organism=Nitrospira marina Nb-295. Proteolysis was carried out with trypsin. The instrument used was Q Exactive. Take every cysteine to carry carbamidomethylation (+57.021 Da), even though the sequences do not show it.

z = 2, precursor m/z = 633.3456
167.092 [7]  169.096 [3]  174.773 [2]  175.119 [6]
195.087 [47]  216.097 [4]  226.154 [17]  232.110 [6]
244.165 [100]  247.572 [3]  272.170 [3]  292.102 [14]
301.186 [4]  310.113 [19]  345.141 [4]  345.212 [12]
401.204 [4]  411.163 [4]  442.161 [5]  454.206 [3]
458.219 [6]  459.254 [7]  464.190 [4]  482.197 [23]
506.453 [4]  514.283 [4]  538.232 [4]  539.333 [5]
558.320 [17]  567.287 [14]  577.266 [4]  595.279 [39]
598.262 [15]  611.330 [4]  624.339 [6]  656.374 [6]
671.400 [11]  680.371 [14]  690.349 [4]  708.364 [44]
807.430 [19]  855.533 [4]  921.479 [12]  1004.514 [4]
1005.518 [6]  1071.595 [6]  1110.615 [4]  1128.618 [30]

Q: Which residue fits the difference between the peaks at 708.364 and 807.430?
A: The gap amounts to 99.066; the matching residue is valine (V) at residue mass 99.068.

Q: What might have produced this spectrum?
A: HGDTALIVNTPK, 0.99

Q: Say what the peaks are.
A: 167.092 -> a2 | 195.087 -> b2 | 216.097 -> internal NT | 226.154 -> y2-H2O | 244.165 -> y2 | 292.102 -> b3-H2O | 310.113 -> b3 | 345.141 -> internal GDTA | 345.212 -> y3 | 401.204 -> internal DTAL | 411.163 -> b4 | 454.206 -> a5 | 459.254 -> y4 | 464.190 -> b5-H2O | 482.197 -> b5 | 558.320 -> y5 | 567.287 -> a6 | 577.266 -> b6-H2O | 595.279 -> b6 | 624.339 -> prec-H2O++ | 671.400 -> y6 | 680.371 -> a7 | 690.349 -> b7-H2O | 708.364 -> b7 | 807.430 -> b8 | 855.533 -> y8 | 921.479 -> b9 | 1004.514 -> b10-H2O | 1071.595 -> y10 | 1110.615 -> y11-H2O | 1128.618 -> y11